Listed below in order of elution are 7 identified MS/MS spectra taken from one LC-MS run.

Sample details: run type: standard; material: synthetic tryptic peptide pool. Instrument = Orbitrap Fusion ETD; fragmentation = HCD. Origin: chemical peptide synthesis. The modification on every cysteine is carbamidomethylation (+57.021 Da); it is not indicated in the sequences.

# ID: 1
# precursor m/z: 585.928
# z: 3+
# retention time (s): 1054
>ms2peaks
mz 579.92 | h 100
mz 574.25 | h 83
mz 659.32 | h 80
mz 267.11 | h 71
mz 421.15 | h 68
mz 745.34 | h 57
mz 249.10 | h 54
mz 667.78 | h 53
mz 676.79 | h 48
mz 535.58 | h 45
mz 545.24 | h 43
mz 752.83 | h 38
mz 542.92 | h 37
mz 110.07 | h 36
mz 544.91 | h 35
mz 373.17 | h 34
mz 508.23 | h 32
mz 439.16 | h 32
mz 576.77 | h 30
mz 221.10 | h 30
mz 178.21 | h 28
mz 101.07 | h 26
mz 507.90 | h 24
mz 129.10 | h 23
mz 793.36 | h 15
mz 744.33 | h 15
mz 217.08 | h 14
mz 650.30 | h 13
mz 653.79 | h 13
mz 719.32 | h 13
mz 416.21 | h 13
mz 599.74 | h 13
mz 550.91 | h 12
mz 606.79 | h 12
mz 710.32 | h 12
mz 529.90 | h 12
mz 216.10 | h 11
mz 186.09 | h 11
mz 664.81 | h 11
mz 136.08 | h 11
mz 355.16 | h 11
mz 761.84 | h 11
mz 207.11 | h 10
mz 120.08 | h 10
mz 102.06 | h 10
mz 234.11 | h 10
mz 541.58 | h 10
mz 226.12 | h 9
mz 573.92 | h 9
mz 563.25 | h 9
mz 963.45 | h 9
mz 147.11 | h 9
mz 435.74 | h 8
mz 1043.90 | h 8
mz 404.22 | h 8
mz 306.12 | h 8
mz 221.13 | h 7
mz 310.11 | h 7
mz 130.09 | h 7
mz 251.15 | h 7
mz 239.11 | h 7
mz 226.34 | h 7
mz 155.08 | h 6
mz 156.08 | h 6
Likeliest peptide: EHGDPQEGLHDHLGQS
Estimated probability: 90%
Modifications: none | Monoisotopic mass: 1754.7608 Da | Explained intensity: 57% | Termini: one end was not made by the enzyme
Labelled peaks: 234.11: y2, 404.22: y4, 793.36: y7, 659.32: y12(2+), 745.34: y14(2+), 542.92: y15(3+), 267.11: b2, 439.16: b4, 676.79: b12(2+), 761.84: b14(2+), 216.10: y2-H2O, 217.08: y2-NH3, 650.30: y12-H2O(2+), 249.10: b2-H2O, 306.12: b3-H2O, 421.15: b4-H2O, 599.74: b11-NH3(2+), 667.78: b12-H2O(2+), 752.83: b14-H2O(2+), 102.06: a1, 239.11: a2, 579.92: prec-H2O(3+), 186.09: int GQ, 226.12: int PQ, 251.15: int LH, 310.11: int HGD, 355.16: int PQE, 101.07: imm(Q), 110.07: imm(H)

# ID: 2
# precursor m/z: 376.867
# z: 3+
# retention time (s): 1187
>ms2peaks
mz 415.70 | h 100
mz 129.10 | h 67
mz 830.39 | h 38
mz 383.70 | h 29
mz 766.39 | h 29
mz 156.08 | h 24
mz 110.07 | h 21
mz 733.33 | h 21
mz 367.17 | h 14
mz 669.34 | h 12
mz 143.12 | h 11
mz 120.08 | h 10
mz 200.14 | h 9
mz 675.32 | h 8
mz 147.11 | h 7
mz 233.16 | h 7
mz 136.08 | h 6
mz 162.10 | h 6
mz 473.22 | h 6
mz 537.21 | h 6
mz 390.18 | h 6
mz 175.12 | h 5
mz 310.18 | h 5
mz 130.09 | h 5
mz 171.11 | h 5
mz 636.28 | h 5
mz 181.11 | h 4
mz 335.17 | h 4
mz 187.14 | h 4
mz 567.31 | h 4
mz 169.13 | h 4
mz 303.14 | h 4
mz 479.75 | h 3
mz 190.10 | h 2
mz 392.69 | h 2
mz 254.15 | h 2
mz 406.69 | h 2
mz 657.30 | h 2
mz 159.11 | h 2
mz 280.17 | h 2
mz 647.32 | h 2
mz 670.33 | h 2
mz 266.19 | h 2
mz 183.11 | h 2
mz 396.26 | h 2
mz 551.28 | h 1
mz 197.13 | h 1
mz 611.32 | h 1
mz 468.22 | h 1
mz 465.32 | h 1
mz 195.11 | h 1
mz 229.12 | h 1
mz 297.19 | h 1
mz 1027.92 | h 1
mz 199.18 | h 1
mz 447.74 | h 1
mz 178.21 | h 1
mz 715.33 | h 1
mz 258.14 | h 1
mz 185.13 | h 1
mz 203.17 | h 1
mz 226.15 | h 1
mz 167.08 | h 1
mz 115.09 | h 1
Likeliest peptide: VAKPPVM[+15.9949]SFH
Estimated probability: 99%
Modifications: oxidation on M7 | Monoisotopic mass: 1127.5798 Da | Explained intensity: 70% | Termini: one end was not made by the enzyme
Labelled peaks: 156.08: y1, 303.14: y2, 390.18: y3, 537.21: y4, 636.28: y5, 733.33: y6, 367.17: y6(2+), 830.39: y7, 415.70: y7(2+), 171.11: b2, 396.26: b4, 473.22: y4-CH4SO, 669.34: y6-CH4SO, 335.17: y6-CH4SO(2+), 766.39: y7-CH4SO, 383.70: y7-CH4SO(2+), 406.69: y7-H2O(2+), 143.12: a2, 169.13: int PV-CO, 195.11: int PP, 197.13: int PV, 200.14: int AK, 226.15: int KP, 297.19: int AKP, 675.32: int PPVM[+15.9949]SF, 110.07: imm(H), 120.08: imm(F), 670.33: y6-CH4SO iso1

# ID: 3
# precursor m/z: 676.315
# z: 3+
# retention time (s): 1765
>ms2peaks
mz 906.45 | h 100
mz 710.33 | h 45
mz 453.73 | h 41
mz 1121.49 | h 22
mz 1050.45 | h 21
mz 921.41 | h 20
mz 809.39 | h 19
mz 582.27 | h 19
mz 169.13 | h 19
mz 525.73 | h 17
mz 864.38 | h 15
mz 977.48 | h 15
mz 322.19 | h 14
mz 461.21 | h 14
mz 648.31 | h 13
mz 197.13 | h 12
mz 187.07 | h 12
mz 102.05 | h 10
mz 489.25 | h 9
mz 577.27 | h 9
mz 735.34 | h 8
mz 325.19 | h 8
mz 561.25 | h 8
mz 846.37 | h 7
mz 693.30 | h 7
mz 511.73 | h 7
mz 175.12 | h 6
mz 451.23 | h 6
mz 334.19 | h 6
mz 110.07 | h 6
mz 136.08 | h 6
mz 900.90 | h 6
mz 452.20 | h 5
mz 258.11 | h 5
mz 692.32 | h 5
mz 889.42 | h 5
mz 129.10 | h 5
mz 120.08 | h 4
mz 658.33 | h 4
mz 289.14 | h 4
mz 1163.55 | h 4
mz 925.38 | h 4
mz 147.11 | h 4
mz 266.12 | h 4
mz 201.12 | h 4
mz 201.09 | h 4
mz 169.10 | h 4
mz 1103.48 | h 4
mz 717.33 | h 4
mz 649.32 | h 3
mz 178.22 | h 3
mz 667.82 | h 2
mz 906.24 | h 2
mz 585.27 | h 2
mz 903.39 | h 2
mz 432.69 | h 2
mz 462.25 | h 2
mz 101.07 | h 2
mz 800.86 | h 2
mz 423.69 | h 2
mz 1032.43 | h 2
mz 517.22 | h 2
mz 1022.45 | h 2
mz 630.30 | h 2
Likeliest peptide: PVHQDASEGEAPVQMEFR
Estimated probability: 99%
Modifications: none | Monoisotopic mass: 2025.9214 Da | Explained intensity: 92% | Termini: one end was not made by the enzyme
Labelled peaks: 175.12: y1, 322.19: y2, 451.23: y3, 582.27: y4, 710.33: y5, 809.39: y6, 906.45: y7, 453.73: y7(2+), 977.48: y8, 489.25: y8(2+), 1163.55: y10, 197.13: b2, 334.19: b3, 462.25: b4, 577.27: b5, 289.14: b5(2+), 648.31: b6, 735.34: b7, 864.38: b8, 432.69: b8(2+), 921.41: b9, 461.21: b9(2+), 1050.45: b10, 525.73: b10(2+), 1121.49: b11, 561.25: b11(2+), 692.32: y5-H2O, 693.30: y5-NH3, 889.42: y7-NH3, 630.30: b6-H2O, 717.33: b7-H2O, 846.37: b8-H2O, 423.69: b8-H2O(2+), 903.39: b9-H2O, 452.20: b9-H2O(2+), 1032.43: b10-H2O, 1103.48: b11-H2O, 169.13: a2, 1022.45: a10, 169.10: int AP, 187.07: int DA, 201.09: int EA, 258.11: int GEA, 266.12: int HQ, 325.19: int PVQ, 585.27: int PVQME, 101.07: imm(Q), 102.05: imm(E), 110.07: imm(H), 120.08: imm(F), 649.32: b6 iso1

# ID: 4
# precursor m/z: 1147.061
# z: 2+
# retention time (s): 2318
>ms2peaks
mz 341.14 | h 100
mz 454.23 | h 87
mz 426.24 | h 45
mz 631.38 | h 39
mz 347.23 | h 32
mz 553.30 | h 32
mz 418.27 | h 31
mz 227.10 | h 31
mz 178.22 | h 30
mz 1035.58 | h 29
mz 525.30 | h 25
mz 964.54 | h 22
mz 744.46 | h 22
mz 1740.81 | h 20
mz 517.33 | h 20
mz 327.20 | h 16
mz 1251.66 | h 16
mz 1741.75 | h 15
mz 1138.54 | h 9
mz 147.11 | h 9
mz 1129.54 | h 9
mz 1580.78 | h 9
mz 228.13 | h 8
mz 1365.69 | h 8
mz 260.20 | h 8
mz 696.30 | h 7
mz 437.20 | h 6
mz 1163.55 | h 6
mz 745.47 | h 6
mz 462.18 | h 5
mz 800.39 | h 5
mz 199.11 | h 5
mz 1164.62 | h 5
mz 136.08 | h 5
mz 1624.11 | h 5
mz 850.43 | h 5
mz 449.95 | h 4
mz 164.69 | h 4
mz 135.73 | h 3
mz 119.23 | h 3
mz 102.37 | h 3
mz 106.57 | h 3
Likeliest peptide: PENLVCSQNSEAGYINVASLK
Estimated probability: 99%
Modifications: only the fixed ones | Monoisotopic mass: 2292.1056 Da | Explained intensity: 87% | Termini: one end was not made by the enzyme
Labelled peaks: 147.11: y1, 260.20: y2, 347.23: y3, 418.27: y4, 517.33: y5, 631.38: y6, 744.46: y7, 964.54: y9, 1035.58: y10, 1164.62: y11, 1251.66: y12, 1365.69: y13, 1580.78: y15, 1740.81: y16, 227.10: b2, 341.14: b3, 454.23: b4, 553.30: b5, 437.20: b4-NH3, 696.30: b6-NH3, 199.11: a2, 426.24: a4, 525.30: a5, 1138.54: prec-NH3(2+), 228.13: int NL, 327.20: int NLV, 136.08: imm(Y), 745.47: y7 iso1

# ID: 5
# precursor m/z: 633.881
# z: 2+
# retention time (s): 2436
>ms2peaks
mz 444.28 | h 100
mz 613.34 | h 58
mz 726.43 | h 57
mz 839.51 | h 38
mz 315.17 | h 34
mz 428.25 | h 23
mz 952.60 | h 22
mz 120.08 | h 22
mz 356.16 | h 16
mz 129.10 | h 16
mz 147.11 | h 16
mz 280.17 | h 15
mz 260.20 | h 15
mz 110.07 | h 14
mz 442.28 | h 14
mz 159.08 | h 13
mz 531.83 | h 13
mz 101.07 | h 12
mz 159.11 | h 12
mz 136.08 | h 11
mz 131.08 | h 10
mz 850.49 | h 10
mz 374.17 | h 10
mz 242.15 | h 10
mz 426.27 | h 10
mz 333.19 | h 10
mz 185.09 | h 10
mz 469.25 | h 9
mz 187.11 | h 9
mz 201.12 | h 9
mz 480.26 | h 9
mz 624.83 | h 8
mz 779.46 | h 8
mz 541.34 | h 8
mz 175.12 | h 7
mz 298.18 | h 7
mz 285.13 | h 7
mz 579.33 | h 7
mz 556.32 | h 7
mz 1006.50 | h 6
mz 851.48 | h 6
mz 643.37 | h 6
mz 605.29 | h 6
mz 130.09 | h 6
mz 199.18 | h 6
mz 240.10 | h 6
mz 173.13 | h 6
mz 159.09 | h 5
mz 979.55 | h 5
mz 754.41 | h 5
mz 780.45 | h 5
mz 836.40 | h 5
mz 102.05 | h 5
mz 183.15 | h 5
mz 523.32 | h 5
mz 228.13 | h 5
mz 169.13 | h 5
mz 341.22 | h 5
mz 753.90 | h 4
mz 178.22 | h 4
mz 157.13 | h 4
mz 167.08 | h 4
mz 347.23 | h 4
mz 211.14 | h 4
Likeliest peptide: SVQLILGNPGLR
Estimated probability: 99%
Modifications: none | Monoisotopic mass: 1265.7456 Da | Explained intensity: 39% | Termini: one end was not made by the enzyme
Labelled peaks: 175.12: y1, 442.28: y4, 556.32: y5, 613.34: y6, 726.43: y7, 839.51: y8, 952.60: y9, 187.11: b2, 315.17: b3, 428.25: b4, 541.34: b5, 979.55: b10, 523.32: b5-H2O, 159.11: a2, 341.22: int VQL, 101.07: imm(Q)

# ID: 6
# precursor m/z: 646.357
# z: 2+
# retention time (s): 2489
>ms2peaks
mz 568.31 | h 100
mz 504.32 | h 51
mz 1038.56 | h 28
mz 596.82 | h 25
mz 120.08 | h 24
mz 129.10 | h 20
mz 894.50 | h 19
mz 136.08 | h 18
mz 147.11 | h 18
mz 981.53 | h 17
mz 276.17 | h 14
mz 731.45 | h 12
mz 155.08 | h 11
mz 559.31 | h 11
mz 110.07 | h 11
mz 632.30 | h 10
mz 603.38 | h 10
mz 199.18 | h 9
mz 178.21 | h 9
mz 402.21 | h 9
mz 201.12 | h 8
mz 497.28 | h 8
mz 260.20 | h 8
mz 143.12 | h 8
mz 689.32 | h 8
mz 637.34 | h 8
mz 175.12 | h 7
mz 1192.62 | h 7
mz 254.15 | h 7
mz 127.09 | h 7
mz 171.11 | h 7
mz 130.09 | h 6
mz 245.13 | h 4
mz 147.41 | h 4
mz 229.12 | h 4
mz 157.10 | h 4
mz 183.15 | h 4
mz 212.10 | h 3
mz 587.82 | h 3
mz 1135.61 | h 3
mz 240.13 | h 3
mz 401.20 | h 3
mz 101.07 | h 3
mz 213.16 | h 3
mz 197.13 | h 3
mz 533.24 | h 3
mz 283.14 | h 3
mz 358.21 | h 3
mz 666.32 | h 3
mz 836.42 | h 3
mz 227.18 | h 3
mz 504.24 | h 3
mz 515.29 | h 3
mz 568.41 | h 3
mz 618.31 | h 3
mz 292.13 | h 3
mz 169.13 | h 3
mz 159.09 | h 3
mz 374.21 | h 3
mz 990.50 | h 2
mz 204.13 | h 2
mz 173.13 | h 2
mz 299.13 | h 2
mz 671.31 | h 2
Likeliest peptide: VGPGSYQVPFLK
Estimated probability: 99%
Modifications: none | Monoisotopic mass: 1290.6972 Da | Explained intensity: 76% | Termini: one end was not made by the enzyme
Labelled peaks: 147.11: y1, 260.20: y2, 504.32: y4, 603.38: y5, 731.45: y6, 894.50: y7, 981.53: y8, 1038.56: y9, 1135.61: y10, 568.31: y10(2+), 1192.62: y11, 596.82: y11(2+), 157.10: b2, 254.15: b3, 689.32: b7, 130.09: y1-NH3, 559.31: y10-H2O(2+), 587.82: y11-H2O(2+), 671.31: b7-H2O, 129.10: a2, 637.34: prec-H2O(2+), 127.09: int GP-CO, 155.08: int GP, 169.13: int VP-CO, 197.13: int VP, 212.10: int GPG, 245.13: int PF, 292.13: int YQ, 299.13: int GPGS, 358.21: int PFL, 632.30: int PGSYQV, 101.07: imm(Q), 120.08: imm(F), 136.08: imm(Y)

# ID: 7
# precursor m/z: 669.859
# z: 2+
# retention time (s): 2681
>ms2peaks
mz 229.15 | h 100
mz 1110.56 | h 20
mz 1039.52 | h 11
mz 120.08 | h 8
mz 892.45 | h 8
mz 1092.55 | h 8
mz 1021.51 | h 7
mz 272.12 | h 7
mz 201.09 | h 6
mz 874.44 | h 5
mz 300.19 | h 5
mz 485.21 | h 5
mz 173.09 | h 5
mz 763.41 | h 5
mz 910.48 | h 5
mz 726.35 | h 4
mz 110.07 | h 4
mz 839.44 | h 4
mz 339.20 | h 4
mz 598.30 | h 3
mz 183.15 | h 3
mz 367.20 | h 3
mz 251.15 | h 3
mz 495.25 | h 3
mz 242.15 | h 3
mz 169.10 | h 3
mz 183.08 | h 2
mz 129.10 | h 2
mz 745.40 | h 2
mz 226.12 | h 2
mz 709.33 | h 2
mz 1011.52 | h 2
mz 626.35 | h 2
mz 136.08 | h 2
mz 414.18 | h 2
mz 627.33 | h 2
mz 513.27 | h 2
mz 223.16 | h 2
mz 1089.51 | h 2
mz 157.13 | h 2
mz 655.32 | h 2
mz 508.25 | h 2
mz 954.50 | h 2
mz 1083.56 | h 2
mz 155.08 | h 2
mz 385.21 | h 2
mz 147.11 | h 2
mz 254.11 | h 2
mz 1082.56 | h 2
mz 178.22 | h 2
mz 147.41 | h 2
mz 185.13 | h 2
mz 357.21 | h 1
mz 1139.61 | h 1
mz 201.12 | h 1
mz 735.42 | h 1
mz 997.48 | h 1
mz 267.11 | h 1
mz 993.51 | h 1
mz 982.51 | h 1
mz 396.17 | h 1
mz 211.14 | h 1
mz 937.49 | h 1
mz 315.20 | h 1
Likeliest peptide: EAAIQLHEFAPL
Estimated probability: 99%
Modifications: none | Monoisotopic mass: 1337.6980 Da | Explained intensity: 82% | Termini: one end was not made by the enzyme
Labelled peaks: 229.15: y2, 300.19: y3, 954.50: y8, 201.09: b2, 272.12: b3, 385.21: b4, 513.27: b5, 626.35: b6, 763.41: b7, 892.45: b8, 1039.52: b9, 1110.56: b10, 211.14: y2-H2O, 183.08: b2-H2O, 254.11: b3-H2O, 367.20: b4-H2O, 495.25: b5-H2O, 745.40: b7-H2O, 874.44: b8-H2O, 1021.51: b9-H2O, 1092.55: b10-H2O, 173.09: a2, 357.21: a4, 735.42: a7, 1011.52: a9, 1082.56: a10, 157.13: int AI-CO, 169.10: int AP, 185.13: int AI, 223.16: int LH-CO, 242.15: int IQ, 251.15: int LH, 267.11: int HE, 396.17: int HEF-H2O, 414.18: int HEF, 485.21: int HEFA, 508.25: int QLHE, 110.07: imm(H), 120.08: imm(F), 1083.56: a10 iso1